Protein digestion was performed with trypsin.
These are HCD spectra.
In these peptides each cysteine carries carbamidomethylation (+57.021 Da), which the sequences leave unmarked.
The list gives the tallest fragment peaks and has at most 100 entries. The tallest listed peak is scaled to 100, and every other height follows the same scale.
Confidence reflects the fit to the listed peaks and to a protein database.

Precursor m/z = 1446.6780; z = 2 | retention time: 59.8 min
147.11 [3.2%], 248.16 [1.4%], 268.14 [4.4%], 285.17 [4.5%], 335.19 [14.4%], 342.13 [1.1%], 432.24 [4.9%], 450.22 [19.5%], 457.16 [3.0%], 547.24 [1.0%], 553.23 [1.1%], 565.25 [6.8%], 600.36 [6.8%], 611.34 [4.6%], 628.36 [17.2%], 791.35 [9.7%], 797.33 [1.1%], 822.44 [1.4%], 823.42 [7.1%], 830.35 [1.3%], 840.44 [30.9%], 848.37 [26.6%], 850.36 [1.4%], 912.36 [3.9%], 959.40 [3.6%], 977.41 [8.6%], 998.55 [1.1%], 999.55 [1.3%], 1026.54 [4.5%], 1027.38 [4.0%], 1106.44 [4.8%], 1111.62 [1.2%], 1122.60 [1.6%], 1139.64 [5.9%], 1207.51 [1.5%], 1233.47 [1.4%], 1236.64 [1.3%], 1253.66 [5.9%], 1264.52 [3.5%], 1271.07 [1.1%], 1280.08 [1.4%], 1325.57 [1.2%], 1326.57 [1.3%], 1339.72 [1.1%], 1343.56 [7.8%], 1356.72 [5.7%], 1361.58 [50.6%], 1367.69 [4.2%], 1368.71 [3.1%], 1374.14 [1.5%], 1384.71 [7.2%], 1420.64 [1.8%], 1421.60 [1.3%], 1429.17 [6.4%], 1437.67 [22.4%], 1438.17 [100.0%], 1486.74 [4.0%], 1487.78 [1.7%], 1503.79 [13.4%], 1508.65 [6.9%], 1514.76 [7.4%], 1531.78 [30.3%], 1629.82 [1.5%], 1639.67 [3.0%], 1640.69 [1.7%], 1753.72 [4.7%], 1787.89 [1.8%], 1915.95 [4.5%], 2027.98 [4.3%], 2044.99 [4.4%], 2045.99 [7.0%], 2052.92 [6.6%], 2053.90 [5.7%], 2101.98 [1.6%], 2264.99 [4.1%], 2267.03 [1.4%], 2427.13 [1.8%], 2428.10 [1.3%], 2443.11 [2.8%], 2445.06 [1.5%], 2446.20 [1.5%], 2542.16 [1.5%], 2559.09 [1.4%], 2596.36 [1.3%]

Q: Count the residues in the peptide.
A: 26 amino acid residues.

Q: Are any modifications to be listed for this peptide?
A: No.

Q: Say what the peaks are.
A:
- 147.11: y1 +K
- 248.16: y2 +T
- 335.19: y3 +S
- 450.22: y4 +D
- 565.25: y5 +D
- 791.35: y7 +PE
- 848.37: y8 +G
- 977.41: y9 +E
- 1106.44: y10 +E
- 1207.51: y11 +T
- 1264.52: y12 +G
- 1361.58: y13 +P
- 1508.65: y14 +F
- 1639.67: y15 +M
- 1753.72: y16 +N
- 2052.92: y19 +SVL
- 2264.99: y21 +PD
- 285.17: b2 +QR
- 432.24: b3 +F
- 628.36: b5 +PV
- 840.44: b7 +PD
- 1026.54: b9 +SV
- 1139.64: b10 +L
- 1253.66: b11 +N
- 1384.71: b12 +M
- 1531.78: b13 +F
- 1915.95: b17
- 2044.99: b18 +E
- 2443.11: b22
- 547.24: y5-H2O
- 830.35: y8-H2O
- 959.40: y9-H2O
- 1343.56: y13-H2O
- 1374.14: y25-NH3 2+
- 268.14: b2-NH3
- 611.34: b5-NH3
- 822.44: b7-H2O
- 823.42: b7-NH3
- 1122.60: b10-NH3
- 1236.64: b11-NH3
- 1367.69: b12-NH3
- 1514.76: b13-NH3
- 2027.98: b18-NH3
- 1271.07: b23-NH3 2+
- 600.36: a5
- 998.55: a9
- 1356.72: a12
- 1437.67: precursor-H2O 2+
- 1438.17: precursor-NH3 2+
- 342.13: int. PED
- 457.16: int. PEDD
- 999.55: a9 13C
- 2045.99: b18 13C

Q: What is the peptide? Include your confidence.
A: QRFPVPDSVLNMFPGTEEGPEDDSTK (confidence 99%)